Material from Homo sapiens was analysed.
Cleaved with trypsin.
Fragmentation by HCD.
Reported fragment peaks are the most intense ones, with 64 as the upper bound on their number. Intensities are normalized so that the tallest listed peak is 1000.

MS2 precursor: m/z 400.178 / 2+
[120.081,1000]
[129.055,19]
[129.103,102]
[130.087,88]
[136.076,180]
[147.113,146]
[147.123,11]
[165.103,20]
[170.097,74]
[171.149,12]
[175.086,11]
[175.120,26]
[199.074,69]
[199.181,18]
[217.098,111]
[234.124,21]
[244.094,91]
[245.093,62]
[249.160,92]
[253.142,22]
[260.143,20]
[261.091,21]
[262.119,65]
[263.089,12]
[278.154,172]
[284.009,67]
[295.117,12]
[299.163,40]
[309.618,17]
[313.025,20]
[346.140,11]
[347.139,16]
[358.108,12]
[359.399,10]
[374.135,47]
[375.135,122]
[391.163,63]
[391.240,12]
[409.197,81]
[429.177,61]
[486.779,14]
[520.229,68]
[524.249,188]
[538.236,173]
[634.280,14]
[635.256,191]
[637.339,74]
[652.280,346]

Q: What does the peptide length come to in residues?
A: Residues: 6.

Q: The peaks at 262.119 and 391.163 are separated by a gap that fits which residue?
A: The match is glutamate (E): gap 129.044, residue mass 129.043.

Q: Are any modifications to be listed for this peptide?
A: No, none.

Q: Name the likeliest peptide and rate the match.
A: FNEMMK, probability 99%

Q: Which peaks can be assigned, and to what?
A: 120.081 imm. F, 129.103 y1-H2O, 130.087 y1-NH3, 147.113 y1, 234.124 a2, 244.094 internal NE, 245.093 b2-NH3, 260.143 y2-H2O, 261.091 internal EM, 262.119 b2, 263.089 internal MM, 278.154 y2, 374.135 b3-NH3, 375.135 internal NEM, 391.163 b3, 409.197 y3, 520.229 y4-H2O, 538.236 y4, 635.256 y5-NH3, 652.280 y5

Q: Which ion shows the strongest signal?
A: m/z 120.081, ion imm. F, the immonium ion of phenylalanine.

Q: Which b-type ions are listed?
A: b2 and b3.

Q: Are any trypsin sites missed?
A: Missed cleavages: none.

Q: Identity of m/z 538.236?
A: Ion y4 is the peak at m/z 538.236: the last 4 residues (EMMK), charge 1+.